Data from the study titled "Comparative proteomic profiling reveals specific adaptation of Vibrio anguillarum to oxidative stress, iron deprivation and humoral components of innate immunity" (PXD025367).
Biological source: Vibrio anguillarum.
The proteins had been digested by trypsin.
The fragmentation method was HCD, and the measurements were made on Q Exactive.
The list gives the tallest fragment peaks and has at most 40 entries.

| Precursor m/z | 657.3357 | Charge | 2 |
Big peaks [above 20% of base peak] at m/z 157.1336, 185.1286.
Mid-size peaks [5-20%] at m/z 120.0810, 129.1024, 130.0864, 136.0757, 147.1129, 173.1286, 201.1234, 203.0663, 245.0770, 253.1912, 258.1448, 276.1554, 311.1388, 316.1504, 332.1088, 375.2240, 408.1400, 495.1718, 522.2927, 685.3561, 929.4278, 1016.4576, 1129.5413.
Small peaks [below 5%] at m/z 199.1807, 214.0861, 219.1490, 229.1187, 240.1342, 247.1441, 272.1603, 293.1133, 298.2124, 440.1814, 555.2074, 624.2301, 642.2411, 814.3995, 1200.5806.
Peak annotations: y1 at 147.1129, y2 at 276.1554, y3 at 375.2240, y4 at 522.2927, y5 at 685.3561, y6 at 814.3995, y7 at 929.4278, y8 at 1016.4576, y9 at 1129.5413, y10 at 1200.5806, b2 at 185.1286, b3 at 298.2124, y1-18 at 129.1024, y1-17 at 130.0864, y2-18 at 258.1448, a2 at 157.1336, int. LS-28 at 173.1286, int. LS at 201.1234, int. SD at 203.0663, int. FV-28 at 219.1490, int. VE at 229.1187, int. DE at 245.0770, int. FV at 247.1441, int. ALS at 272.1603, int. EY at 293.1133, int. YF at 311.1388, int. LSD at 316.1504, int. SDE at 332.1088, int. DEY at 408.1400, int. EYF at 440.1814, int. SDEY at 495.1718, int. DEYF at 555.2074, Imm-F at 120.0810, Imm-Y at 136.0757
Plausible peptides:
1. IALSDEYFVEK: 99%
Modifications: none
Formula: C61H92N12O20
Calculated mass: 1312.6551 Da
Precursor mass error: +1.3 ppm
Matched intensity: 95%
Bonds covered: 10 of 10
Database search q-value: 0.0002
Precursor neutral mass: 1312.657 Da
Stretches of unproven order: none